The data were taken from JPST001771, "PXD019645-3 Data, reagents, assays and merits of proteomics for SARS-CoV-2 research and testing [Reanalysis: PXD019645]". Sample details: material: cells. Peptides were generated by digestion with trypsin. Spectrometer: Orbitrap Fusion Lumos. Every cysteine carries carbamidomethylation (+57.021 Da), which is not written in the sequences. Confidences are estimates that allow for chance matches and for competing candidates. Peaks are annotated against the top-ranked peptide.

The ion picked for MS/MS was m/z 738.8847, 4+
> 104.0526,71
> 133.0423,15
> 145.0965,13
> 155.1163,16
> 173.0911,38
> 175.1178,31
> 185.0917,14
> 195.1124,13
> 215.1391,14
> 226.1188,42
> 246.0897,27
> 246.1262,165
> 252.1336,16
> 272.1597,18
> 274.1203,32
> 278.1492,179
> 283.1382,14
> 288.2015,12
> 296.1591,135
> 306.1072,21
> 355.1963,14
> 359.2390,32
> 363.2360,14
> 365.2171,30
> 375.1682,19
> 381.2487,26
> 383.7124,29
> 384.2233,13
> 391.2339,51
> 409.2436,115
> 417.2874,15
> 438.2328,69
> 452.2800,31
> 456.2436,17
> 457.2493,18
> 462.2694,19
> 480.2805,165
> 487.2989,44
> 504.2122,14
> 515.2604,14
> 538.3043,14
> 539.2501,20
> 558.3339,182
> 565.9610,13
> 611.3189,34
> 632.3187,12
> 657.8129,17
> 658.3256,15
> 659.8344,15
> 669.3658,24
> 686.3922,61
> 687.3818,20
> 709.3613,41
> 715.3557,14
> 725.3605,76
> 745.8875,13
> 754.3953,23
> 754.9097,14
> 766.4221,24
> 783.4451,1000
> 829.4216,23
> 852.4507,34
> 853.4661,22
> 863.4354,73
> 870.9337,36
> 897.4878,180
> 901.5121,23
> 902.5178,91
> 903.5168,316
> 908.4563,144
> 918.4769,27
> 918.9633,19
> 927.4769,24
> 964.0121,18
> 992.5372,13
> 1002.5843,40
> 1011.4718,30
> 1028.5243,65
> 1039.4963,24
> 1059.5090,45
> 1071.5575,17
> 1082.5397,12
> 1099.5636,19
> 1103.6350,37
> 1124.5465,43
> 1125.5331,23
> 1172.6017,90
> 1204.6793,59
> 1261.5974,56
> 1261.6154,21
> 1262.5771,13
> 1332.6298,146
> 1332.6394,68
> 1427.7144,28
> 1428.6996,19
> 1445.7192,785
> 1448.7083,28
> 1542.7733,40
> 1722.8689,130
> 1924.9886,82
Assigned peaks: 175.1178: y1, 288.2015: y2, 359.2390: y3, 487.2989: y4, 558.3339: y5, 686.3922: y6, 783.4451: y7, 897.4878: y8, 1028.5243: y9, 1099.5636: y10, 754.3953: y14^2+, 274.1203: b2, 375.1682: b3, 504.2122: b4, 1124.5465: b9, 1261.5974: b10, 1332.6394: b11, 1445.7192: b12, 1542.7733: b13, 870.9337: b15^2+, 927.4769: b16^2+, 1924.9886: b17, 669.3658: y6-17, 766.4221: y7-17, 383.7124: y7-17^2+, 1082.5397: y10-17, 745.8875: y14-17^2+, 657.8129: b11-18^2+, 1427.7144: b12-18, 1428.6996: b12-17, 1722.8689: b15-18, 918.4769: b16-18^2+, 918.9633: b16-17^2+, 133.0423: a1, 246.1262: a2, 195.1124: internal-PP, 215.1391: internal-IT, 226.1188: internal-PQ, 246.0897: internal-MN, 278.1492: internal-PPT-18, 296.1591: internal-PPT, 384.2233: internal-AQAL, 409.2436: internal-IPPT, 480.2805: internal-PPTLA, 611.3189: internal-PPTLAM, 104.0526: Imm-M
Sequence: CITELEQHLHAIPPTLAMNPQAQALR
Match probability: 0.99
Mods: only the fixed ones | Molecular formula: C128H210N38O38S2 | Calculated mass: 2951.5110 Da | Error: -0.4 ppm | Cleavages seen: 19 of 25 | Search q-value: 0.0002